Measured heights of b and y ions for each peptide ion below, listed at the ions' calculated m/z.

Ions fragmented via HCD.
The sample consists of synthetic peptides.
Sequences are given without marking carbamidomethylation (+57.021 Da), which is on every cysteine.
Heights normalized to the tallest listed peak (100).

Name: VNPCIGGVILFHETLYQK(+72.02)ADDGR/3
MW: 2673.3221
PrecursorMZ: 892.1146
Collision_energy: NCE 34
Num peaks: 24
175.119 31 y(1)
214.119 90 b(2)
232.140 100 y(2)
347.167 52 y(3)
462.194 24 y(4)
533.231 47 y(5)
641.308 39 b(6)
733.348 37 y(6)
752.855 36 y(12)^2
826.389 26 y(13)^2
861.406 38 y(7)
882.931 25 y(14)^2
910.482 13 b(9)
939.473 25 y(15)^2
1017.518 17 y(17)^2
1024.469 99 y(8)
1046.029 100 y(18)^2
1102.571 77 y(19)^2
1137.553 40 y(9)
1238.601 89 y(10)
1367.644 92 y(11)
1504.703 90 y(12)
1651.771 61 y(13)
1764.855 36 y(14)

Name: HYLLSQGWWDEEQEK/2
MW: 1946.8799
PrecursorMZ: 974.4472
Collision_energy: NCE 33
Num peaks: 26
147.113 10 y(1)
276.155 8 y(2)
301.130 100 b(2)
404.214 8 y(3)
414.214 30 b(3)
527.298 20 b(4)
533.257 17 y(4)
586.288 2 b(9)^2
614.330 5 b(5)
662.299 23 y(5)
742.388 5 b(6)
777.326 18 y(6)
799.410 9 b(7)
963.405 25 y(7)
985.489 12 b(8)
1149.485 8 y(8)
1171.568 5 b(9)
1206.506 22 y(9)
1286.595 9 b(10)
1334.565 5 y(10)
1415.638 3 b(11)
1421.597 26 y(11)
1534.681 14 y(12)
1544.680 6 b(12)
1647.765 16 y(13)
1810.828 4 y(14)

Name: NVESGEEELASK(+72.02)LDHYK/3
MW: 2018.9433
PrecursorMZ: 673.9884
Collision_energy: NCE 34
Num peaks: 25
147.113 17 y(1)
214.119 57 b(2)
310.176 18 y(2)
338.177 2 y(5)^2
343.161 12 b(3)
438.235 2 y(6)^2
447.235 33 y(3)
481.751 5 y(7)^2
517.269 7 y(8)^2
562.262 24 y(4)
573.811 6 y(9)^2
638.333 3 y(10)^2
675.346 27 y(5)
702.854 6 y(11)^2
767.375 4 y(12)^2
795.886 6 y(13)^2
839.402 12 y(14)^2
875.462 27 y(6)
903.923 12 y(15)^2
962.494 78 y(7)
1033.531 100 y(8)
1146.615 46 y(9)
1275.658 29 y(10)
1404.701 15 y(11)
1590.765 2 y(13)

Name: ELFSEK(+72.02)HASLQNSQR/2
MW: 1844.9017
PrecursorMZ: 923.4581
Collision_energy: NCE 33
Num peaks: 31
175.119 20 y(1)
243.134 26 b(2)
303.178 5 y(2)
390.202 14 b(3)
390.210 14 y(3)
477.234 4 b(4)
504.252 17 y(4)
520.765 20 y(9)^2
606.277 4 b(5)
620.823 13 y(10)^2
632.311 17 y(5)
685.345 6 y(11)^2
728.857 18 b(12)^2
728.861 18 y(12)^2
745.395 15 y(6)
772.373 4 b(13)^2
802.395 20 y(13)^2
806.393 6 b(6)
832.427 70 y(7)
858.937 3 y(14)^2
903.464 91 y(8)
943.452 13 b(7)
1014.489 9 b(8)
1040.523 100 y(9)
1101.521 5 b(9)
1214.605 2 b(10)
1240.639 35 y(10)
1369.682 15 y(11)
1456.707 24 b(12)
1456.714 24 y(12)
1603.782 7 y(13)

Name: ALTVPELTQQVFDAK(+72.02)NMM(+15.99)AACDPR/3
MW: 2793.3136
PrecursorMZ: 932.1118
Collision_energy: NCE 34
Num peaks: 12
175.119 9 y(1)
185.128 11 b(2)
272.172 100 y(2)
286.176 15 b(3)
385.245 2 b(4)
418.673 1 y(7)^2
689.304 1 y(6)
724.424 1 b(7)
914.478 1 b(16)^2
953.530 1 b(9)
1081.589 1 b(10)
1180.657 1 b(11)

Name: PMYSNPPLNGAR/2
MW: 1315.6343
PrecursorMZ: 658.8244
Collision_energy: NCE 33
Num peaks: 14
175.119 10 y(1)
229.101 32 b(2)
303.178 3 y(3)
362.709 17 y(7)^2
392.164 10 b(3)
479.196 6 b(4)
530.305 2 y(5)
593.239 4 b(5)
627.357 17 y(6)
724.410 100 y(7)
838.453 17 y(8)
925.485 36 y(9)
1088.548 43 y(10)
1219.589 13 y(11)

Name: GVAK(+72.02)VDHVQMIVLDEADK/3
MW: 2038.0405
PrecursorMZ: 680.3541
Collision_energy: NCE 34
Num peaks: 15
147.113 75 y(1)
157.097 98 b(2)
228.134 37 b(3)
262.140 51 y(2)
333.177 55 y(3)
462.219 39 y(4)
577.246 61 y(5)
690.330 79 y(6)
779.405 22 b(7)
789.399 100 y(7)
878.473 33 b(8)
902.483 32 y(8)
1006.532 30 b(9)
1137.572 15 b(10)
1161.582 23 y(10)

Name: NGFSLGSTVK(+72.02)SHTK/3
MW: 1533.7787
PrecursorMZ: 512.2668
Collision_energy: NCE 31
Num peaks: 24
147.113 30 y(1)
172.072 1 b(2)
236.629 1 y(4)^2
248.160 22 y(2)
319.140 1 b(3)
336.687 10 y(5)^2
385.219 23 y(3)
386.222 15 y(6)^2
436.745 14 y(7)^2
472.251 49 y(4)
480.261 11 y(8)^2
508.772 60 y(9)^2
565.314 25 y(10)^2
608.830 47 y(11)^2
663.310 1 b(7)
672.367 100 y(5)
682.364 15 y(12)^2
710.875 7 y(13)^2
771.436 33 y(6)
872.484 30 y(7)
959.516 20 y(8)
1016.537 60 y(9)
1129.621 3 y(10)
1216.653 1 y(11)

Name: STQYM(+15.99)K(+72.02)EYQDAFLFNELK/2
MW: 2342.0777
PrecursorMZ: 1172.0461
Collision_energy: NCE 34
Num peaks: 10
147.113 61 y(1)
260.197 55 y(2)
317.146 44 b(3)
480.209 66 b(4)
503.282 56 y(4)
650.351 100 y(5)
763.435 70 y(6)
910.503 26 y(7)
981.540 41 y(8)
1096.567 42 y(9)

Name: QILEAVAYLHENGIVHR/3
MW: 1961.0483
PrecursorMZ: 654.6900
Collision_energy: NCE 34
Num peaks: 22
175.119 38 y(1)
242.150 31 b(2)
312.178 17 y(2)
355.234 10 b(3)
411.246 12 y(3)
412.722 7 y(7)^2
481.252 53 y(8)^2
524.330 5 y(4)
537.794 19 y(9)^2
581.352 23 y(5)
619.325 32 y(10)^2
654.844 58 y(11)^2
695.395 45 y(6)
704.378 30 y(12)^2
739.897 50 y(13)^2
804.418 31 y(14)^2
824.437 100 y(7)
860.960 43 y(15)^2
961.496 98 y(8)
1074.580 49 y(9)
1237.644 26 y(10)
1308.681 28 y(11)

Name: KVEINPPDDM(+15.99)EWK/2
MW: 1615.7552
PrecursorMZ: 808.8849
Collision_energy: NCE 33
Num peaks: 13
147.113 40 y(1)
228.171 6 b(2)
333.192 15 y(2)
357.213 23 b(3)
470.297 20 b(4)
517.218 11 y(8)^2
584.340 11 b(5)
609.270 9 y(4)
936.377 19 y(7)
1033.430 100 y(8)
1147.472 19 y(9)
1260.557 7 y(10)
1284.578 7 b(11)

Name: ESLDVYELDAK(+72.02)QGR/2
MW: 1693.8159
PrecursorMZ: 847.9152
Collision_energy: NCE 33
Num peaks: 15
175.119 11 y(1)
217.082 10 b(2)
232.140 7 y(2)
330.166 3 b(3)
360.199 12 y(3)
445.193 16 b(4)
544.261 5 b(5)
560.315 11 y(4)
631.352 38 y(5)
746.379 34 y(6)
859.463 40 y(7)
988.506 53 y(8)
1151.569 100 y(9)
1250.638 20 y(10)
1365.664 23 y(11)

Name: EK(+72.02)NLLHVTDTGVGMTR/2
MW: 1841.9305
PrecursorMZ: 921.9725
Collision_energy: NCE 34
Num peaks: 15
175.119 46 y(1)
330.166 44 b(2)
444.209 91 b(3)
464.229 30 y(4)
557.293 46 b(4)
587.288 21 y(11)^2
620.318 17 y(6)
670.377 18 b(5)
721.366 85 y(7)
807.436 26 b(6)
836.393 28 y(8)
937.441 100 y(9)
1036.509 93 y(10)
1173.568 87 y(11)
1286.652 30 y(12)

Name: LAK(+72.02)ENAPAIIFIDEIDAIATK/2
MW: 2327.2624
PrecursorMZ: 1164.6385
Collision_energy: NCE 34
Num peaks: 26
147.113 18 y(1)
185.128 20 b(2)
248.160 18 y(2)
319.198 46 y(3)
385.245 100 b(3)
432.282 26 y(4)
503.319 35 y(5)
514.287 39 b(4)
618.346 28 y(6)
628.330 15 b(5)
699.367 55 b(6)
731.414 15 y(13)^2
731.430 15 y(7)
796.420 5 b(7)
860.472 26 y(8)
867.457 9 b(8)
975.499 41 y(9)
980.541 8 b(9)
1088.583 19 y(10)
1235.652 44 y(11)
1348.736 28 y(12)
1461.820 12 y(13)
1532.857 5 y(14)
1629.910 85 y(15)
1700.947 8 y(16)
1814.990 10 y(17)